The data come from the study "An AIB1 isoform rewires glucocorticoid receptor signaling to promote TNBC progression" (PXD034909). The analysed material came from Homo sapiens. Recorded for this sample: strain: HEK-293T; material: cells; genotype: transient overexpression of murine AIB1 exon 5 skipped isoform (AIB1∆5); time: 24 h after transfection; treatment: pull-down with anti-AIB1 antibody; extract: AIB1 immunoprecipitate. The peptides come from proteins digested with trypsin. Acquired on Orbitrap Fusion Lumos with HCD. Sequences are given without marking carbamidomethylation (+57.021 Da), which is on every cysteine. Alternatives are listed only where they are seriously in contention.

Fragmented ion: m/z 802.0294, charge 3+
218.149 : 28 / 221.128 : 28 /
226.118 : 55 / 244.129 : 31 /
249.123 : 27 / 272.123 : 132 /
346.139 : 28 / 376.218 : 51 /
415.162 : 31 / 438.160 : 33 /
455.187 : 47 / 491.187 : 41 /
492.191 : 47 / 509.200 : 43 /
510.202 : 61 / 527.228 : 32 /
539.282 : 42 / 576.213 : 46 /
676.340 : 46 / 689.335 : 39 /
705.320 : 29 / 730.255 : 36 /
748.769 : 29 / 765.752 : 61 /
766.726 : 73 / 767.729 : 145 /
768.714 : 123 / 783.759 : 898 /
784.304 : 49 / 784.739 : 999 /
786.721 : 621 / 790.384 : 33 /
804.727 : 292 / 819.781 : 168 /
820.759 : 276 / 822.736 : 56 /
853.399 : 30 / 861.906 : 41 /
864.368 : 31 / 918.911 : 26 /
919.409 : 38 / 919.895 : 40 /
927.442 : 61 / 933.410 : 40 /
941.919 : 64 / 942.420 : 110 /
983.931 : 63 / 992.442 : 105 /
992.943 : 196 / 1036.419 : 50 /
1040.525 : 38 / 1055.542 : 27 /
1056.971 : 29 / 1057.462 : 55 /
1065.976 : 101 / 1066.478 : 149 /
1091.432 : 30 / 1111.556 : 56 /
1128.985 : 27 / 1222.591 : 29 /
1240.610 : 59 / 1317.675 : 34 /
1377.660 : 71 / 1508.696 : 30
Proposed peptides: unknown
Neutral mass: 2403.066 Da